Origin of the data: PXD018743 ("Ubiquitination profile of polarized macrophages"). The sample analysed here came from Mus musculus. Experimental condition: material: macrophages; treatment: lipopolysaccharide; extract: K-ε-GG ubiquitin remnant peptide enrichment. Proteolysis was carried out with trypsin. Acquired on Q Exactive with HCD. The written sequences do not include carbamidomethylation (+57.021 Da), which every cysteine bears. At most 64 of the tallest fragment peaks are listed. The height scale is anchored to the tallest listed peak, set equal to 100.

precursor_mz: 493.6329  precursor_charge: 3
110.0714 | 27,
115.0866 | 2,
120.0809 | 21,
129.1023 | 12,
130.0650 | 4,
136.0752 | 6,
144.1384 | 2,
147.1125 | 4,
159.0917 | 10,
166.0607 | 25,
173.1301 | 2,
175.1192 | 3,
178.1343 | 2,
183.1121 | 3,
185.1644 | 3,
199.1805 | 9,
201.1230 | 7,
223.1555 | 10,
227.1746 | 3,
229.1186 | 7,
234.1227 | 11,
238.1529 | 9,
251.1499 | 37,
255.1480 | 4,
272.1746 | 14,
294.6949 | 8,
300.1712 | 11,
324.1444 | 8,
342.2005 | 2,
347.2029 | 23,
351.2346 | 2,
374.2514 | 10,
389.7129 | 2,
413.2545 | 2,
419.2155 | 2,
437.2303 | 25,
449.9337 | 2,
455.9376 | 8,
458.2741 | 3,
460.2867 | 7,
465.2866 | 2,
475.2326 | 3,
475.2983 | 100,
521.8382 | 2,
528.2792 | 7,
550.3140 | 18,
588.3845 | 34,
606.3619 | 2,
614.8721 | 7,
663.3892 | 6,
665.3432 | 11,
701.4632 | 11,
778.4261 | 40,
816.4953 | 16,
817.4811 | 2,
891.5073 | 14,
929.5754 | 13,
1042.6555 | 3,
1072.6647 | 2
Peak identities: y(4)+ 475.2983, b(6)+ 778.4261, b(2)+ 251.1499, y(5)+ 588.3845, immonium H 110.0714, b(3)+ 437.2303, b(4)+ 550.3140, y(7)+ 816.4953, int WL-CO 272.1746, b(7)+ 891.5073, y(8)+ 929.5754, y(1)-H2O+ 129.1023, int WL 300.1712, y(6)+ 701.4632, y(3)+ 374.2514, immonium W 159.0917, a(2)+ 223.1555, y(4)++ 238.1529, int LL-CO 199.1805, int HW 324.1444, y(11)+++ 455.9376, y(5)++ 294.6949, y(10)++ 614.8721, int WLLD 528.2792, int LD 229.1186, int LD-CO 201.1230, b(5)+ 663.3892, y(1)+ 147.1125, y(9)+ 1042.6555, y(4)-NH3+ 458.2741, int LL 227.1746, y(6)++ 351.2346, b(3)-H2O+ 419.2155, y(9)++ 521.8382, y(10)-NH3++ 606.3619, y(8)++ 465.2866, int LLD 342.2005, int WLL 413.2545, b(6)++ 389.7129
Candidate: IHWLLDLITARK, 0.99
PTMs: none
Elemental formula: C70H115N19O16
Bond coverage: 10 of 11
Protein: Alpha-L-iduronidase (Idua, P48441)
Residues: 80-91
Protein's organism: Mus musculus
Precursor neutral mass: 1477.877 Da